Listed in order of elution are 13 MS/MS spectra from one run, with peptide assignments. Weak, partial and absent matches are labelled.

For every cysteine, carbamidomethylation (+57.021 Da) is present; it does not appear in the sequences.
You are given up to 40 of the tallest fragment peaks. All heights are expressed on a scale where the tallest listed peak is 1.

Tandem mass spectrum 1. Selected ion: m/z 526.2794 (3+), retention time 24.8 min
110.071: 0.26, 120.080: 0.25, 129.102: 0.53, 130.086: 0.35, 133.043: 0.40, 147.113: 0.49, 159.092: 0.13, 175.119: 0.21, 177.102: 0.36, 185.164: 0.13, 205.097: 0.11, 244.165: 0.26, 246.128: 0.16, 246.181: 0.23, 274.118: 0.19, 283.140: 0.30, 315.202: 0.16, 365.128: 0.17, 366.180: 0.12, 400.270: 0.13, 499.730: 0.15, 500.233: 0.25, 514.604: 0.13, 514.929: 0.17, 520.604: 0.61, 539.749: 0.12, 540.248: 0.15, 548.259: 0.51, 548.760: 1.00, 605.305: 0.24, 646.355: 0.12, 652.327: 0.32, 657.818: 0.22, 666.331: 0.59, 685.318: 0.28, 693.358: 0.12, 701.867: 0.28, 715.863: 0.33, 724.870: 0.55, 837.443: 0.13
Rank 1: no confident match

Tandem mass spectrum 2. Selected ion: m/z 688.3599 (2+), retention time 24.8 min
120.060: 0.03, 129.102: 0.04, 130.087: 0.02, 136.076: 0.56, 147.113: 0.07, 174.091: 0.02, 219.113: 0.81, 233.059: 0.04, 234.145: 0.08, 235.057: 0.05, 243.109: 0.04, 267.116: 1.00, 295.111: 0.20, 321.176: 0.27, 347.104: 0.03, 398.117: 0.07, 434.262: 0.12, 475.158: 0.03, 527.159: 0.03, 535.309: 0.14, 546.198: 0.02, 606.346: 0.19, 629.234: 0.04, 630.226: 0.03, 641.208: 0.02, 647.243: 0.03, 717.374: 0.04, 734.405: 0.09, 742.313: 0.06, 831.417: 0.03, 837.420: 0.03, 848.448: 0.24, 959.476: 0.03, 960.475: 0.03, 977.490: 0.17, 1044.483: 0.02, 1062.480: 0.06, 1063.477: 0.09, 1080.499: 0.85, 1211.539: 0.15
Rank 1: no peptide assigned

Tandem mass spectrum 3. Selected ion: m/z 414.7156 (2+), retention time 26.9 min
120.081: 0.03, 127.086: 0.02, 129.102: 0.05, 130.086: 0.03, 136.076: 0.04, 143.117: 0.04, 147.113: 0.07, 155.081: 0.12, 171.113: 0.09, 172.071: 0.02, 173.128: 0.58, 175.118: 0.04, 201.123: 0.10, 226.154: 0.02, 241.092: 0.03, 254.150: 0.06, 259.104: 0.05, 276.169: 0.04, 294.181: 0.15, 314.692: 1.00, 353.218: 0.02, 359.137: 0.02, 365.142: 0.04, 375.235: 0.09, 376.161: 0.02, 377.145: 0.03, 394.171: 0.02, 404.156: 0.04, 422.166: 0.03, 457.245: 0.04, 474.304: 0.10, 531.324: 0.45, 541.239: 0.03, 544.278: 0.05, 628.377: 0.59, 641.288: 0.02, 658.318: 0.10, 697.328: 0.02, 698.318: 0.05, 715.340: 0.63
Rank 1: IGNSYFK
How sure: 0.95
Peak identities: 120.081 [F immonium], 129.102 [y1-H2O+], 130.086 [y1-NH3+], 136.076 [Y immonium], 143.117 [a2+], 147.113 [y1+], 171.113 [b2+], 241.092 [internal GNS-H2O], 259.104 [internal GNS], 276.169 [y2-H2O+], 294.181 [y2+], 422.166 [internal GNSY], 457.245 [y3+], 544.278 [y4+], 641.288 [y5-NH3+], 658.318 [y5+], 697.328 [y6-H2O+], 698.318 [y6-NH3+], 715.340 [y6+]
Further peaks fit a co-eluting peptide: SLPGVVTR (2+), giving 175.118 [y1+], 201.123 [b2+], 375.235 [y3+], 474.304 [y4+], 531.324 [y5+], 628.377 [y6+]

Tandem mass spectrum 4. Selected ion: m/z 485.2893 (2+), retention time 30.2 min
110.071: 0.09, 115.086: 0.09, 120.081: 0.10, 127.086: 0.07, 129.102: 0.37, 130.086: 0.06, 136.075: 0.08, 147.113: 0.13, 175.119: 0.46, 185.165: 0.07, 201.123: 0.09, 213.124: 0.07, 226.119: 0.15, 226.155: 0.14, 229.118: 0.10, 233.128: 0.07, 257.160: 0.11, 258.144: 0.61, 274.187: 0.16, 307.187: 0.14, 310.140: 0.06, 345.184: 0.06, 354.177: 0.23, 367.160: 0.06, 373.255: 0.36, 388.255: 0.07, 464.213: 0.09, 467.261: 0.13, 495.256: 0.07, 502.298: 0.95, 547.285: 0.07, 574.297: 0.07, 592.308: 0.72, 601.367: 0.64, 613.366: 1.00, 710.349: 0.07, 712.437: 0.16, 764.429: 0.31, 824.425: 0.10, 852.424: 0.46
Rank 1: SGLVPQQIK
How sure: 0.75
Next best: none of these 0.25
Peak identities: 129.102 [y1-H2O+], 130.086 [y1-NH3+], 147.113 [y1+], 258.144 [b3+], 307.187 [y5++], 354.177 [internal PQQ], 388.255 [y3+], 467.261 [internal PQQI], 613.366 [y5+], 712.437 [y6+]
Further peaks fit a co-eluting peptide: KPPPDGPYVEVVR (3+), giving 175.119 [y1+], 226.155 [b2+], 274.187 [y2+], 373.255 [y3+], 502.298 [y4+], 592.308 [b6+], 601.367 [y5+], 764.429 [y6+], 852.424 [b8+]

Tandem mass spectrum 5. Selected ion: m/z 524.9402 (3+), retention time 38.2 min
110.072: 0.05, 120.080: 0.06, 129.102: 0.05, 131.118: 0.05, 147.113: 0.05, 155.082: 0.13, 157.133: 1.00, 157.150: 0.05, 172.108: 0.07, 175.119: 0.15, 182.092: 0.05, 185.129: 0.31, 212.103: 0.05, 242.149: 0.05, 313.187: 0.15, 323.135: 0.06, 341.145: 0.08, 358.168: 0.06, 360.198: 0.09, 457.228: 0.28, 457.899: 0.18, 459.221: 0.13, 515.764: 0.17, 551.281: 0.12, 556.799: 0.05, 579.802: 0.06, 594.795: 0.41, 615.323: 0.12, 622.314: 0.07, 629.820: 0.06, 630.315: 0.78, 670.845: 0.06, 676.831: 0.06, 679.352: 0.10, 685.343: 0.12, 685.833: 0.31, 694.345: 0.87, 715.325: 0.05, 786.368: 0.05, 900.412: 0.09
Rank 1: unidentified

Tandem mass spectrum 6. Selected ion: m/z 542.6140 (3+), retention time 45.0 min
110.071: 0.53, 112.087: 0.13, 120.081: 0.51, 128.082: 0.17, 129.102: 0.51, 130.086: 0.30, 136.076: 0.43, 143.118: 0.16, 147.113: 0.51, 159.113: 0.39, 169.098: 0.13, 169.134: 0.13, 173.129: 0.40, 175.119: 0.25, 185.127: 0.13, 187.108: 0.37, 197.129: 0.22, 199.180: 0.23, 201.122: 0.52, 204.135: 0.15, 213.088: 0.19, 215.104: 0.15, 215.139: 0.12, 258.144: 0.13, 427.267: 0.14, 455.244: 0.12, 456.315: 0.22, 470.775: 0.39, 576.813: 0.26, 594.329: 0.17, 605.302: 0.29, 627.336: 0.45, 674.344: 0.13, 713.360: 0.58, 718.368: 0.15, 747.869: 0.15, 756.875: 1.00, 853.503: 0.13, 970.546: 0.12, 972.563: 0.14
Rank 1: LSGDTPDVFISYRR
How sure: 0.95
Peak identities: 112.087 [R-NH3 immonium], 120.081 [F immonium], 136.076 [Y immonium], 173.129 [a2+], 175.119 [y1+], 187.108 [internal DV-CO], 201.122 [b2+], 213.088 [internal PD], 215.104 [internal DV], 258.144 [b3+], 470.775 [y7++], 576.813 [y9++], 627.336 [y10++], 713.360 [y12++], 747.869 [y13-H2O++], 756.875 [y13++]

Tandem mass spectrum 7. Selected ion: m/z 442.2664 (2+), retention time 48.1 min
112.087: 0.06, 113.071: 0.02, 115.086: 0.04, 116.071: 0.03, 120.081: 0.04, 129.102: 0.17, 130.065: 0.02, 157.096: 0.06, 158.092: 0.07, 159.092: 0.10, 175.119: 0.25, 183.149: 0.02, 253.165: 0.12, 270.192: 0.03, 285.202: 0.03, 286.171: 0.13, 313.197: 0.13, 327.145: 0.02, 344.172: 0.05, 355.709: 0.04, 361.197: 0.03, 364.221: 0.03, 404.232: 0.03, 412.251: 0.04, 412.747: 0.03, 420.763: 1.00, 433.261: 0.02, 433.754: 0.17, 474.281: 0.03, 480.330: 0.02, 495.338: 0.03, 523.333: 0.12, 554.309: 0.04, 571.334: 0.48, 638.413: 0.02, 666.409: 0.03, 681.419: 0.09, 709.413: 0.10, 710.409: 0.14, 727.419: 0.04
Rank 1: no confident match

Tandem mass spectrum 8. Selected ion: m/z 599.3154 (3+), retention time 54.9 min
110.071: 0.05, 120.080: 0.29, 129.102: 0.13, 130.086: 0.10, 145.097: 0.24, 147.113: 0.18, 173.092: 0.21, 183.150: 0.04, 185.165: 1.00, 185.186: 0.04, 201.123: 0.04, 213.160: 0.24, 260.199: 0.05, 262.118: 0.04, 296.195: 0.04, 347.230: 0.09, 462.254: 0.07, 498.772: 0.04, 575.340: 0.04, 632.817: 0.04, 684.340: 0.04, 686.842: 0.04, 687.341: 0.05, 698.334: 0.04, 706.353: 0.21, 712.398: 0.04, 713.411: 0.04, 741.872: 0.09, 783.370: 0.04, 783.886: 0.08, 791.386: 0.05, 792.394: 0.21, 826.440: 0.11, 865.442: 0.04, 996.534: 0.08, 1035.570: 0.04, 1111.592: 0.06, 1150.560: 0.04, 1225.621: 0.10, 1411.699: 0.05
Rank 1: unassigned

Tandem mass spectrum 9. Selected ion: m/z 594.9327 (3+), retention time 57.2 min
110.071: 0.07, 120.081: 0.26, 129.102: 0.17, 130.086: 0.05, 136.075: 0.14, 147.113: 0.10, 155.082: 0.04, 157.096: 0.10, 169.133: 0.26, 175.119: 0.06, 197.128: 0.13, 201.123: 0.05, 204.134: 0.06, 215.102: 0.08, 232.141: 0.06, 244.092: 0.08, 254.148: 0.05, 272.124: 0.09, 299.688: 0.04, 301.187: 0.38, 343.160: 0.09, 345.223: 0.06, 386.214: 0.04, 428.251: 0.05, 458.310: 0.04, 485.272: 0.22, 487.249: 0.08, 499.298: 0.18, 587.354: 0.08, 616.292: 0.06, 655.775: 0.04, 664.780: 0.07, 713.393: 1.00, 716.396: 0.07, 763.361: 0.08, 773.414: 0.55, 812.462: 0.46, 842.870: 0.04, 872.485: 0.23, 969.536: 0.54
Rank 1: not identified
Part of the spectrum fits: RTGAIVDVPVGEELLGR (3+), giving 175.119 [y1+], 232.141 [y2+], 345.223 [y3+], 386.214 [b4+], 458.310 [y4+], 499.298 [b5+], 587.354 [y5+], 713.393 [b7+], 716.396 [y6+], 773.414 [y7+], 812.462 [b8+], 872.485 [y8+], 969.536 [y9+]

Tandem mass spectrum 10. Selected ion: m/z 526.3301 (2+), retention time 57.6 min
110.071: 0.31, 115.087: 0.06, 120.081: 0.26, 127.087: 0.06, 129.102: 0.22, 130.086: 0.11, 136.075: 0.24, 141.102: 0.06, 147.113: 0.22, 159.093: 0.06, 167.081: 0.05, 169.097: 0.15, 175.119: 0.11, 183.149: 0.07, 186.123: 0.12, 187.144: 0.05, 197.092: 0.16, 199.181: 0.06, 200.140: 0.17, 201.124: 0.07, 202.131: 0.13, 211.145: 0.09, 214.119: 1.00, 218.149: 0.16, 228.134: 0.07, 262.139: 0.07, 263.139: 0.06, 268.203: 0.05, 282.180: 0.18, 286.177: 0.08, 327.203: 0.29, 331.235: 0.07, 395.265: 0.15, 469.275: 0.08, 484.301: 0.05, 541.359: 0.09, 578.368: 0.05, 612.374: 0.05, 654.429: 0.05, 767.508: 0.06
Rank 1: no reliable match

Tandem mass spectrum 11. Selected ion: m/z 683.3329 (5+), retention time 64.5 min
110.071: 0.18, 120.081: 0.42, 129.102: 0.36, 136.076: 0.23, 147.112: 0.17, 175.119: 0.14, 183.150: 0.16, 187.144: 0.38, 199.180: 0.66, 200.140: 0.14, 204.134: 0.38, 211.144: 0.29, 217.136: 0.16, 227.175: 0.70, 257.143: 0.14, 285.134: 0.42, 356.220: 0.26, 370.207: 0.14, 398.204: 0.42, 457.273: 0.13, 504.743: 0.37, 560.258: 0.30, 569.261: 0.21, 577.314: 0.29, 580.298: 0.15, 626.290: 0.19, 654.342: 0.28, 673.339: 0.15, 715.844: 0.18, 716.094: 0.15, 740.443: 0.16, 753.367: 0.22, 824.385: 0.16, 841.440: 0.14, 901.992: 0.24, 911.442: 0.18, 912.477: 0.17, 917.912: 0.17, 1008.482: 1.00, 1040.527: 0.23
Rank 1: no reliable match

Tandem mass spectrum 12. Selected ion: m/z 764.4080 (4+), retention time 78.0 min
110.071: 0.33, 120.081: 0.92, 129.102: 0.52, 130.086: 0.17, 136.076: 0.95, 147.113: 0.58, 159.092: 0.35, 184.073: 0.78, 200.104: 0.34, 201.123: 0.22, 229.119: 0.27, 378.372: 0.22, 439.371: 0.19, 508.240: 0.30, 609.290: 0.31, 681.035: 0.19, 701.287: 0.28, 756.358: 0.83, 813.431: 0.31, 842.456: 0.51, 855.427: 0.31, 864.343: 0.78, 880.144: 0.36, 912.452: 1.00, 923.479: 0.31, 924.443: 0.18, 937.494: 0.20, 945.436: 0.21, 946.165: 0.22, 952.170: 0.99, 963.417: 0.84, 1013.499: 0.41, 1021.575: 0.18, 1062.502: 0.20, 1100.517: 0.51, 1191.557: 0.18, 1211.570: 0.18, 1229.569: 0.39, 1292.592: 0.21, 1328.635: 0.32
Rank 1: none found
Part of the spectrum fits: WGEAGAEYVVESTGVFTTMEK (3+), giving 147.113 [y1+], 508.240 [y4+], 609.290 [y5+], 701.287 [b7+], 756.358 [y6+], 855.427 [y7+], 912.452 [y8+], 963.417 [b9+], 1013.499 [y9+], 1229.569 [y11+], 1328.635 [y12+]

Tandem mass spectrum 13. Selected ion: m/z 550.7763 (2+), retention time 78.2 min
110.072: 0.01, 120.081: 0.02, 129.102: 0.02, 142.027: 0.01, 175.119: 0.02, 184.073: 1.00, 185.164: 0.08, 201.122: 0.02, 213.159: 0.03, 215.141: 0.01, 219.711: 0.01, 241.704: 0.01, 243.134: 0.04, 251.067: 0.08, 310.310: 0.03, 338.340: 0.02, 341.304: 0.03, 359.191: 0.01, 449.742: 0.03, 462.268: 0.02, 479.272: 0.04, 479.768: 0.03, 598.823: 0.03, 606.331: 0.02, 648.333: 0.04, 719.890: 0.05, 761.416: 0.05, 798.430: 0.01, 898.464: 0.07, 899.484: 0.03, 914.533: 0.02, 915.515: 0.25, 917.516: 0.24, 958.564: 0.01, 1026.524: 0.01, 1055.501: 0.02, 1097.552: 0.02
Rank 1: no confident match

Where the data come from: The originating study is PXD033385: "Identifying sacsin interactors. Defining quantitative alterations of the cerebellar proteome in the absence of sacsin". Organisms in this study: Homo sapiens and Mus musculus. Sample conditions: strain: C57BL/6; material: cerebellum; genotype: wild type; extract: whole tissue lysate (8 M urea); method: Orbitrap Exploris 480. The enzyme used for digestion was trypsin. For these spectra the fragmentation method was HCD.